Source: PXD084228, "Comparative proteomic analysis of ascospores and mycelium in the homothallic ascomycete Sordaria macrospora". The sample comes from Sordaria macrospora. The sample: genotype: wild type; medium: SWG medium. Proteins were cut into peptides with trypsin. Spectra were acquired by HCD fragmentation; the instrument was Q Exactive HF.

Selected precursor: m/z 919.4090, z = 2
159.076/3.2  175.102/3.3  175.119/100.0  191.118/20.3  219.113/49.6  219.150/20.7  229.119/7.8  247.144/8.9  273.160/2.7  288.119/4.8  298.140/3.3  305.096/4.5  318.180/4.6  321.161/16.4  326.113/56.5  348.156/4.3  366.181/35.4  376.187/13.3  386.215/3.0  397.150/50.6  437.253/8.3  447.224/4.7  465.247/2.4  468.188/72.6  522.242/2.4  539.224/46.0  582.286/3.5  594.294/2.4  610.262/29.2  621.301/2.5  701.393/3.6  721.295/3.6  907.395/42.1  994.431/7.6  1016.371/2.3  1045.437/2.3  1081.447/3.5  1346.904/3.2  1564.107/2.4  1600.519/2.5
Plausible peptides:
  FAFVEYSSPAEAAAAC(+47.98)R [0.90]
Elemental formula: C80H116N20O28S; Theoretical neutral mass: 1836.7989 Da; Error: +2.5 ppm; Explained intensity: 89%; Bond coverage: 12 of 16; Protein: Eukaryotic translation initiation factor 3 subunit B (PRT1, A0A8S9A3D2); Protein positions: 92-108; Measured neutral mass: 1836.803 Da; Stretches of unproven order: F1-A2, Y6-S7, P9-E11
Fragment ions: 175.119 is y1, 326.113 is y2, 397.150 is y3, 468.188 is y4, 539.224 is y5, 610.262 is y6, 907.395 is y9, 994.431 is y10, 219.113 is b2, 366.181 is b3, 465.247 is b4, 594.294 is b5, 721.295 is y7-H2O, 191.118 is a2, 437.253 is a4, 219.150 is internal FV-CO, 229.119 is internal VE, 247.144 is internal FV, 298.140 is internal PAE, 318.180 is internal AFV, 376.187 is internal FVE, 447.224 is internal AFVE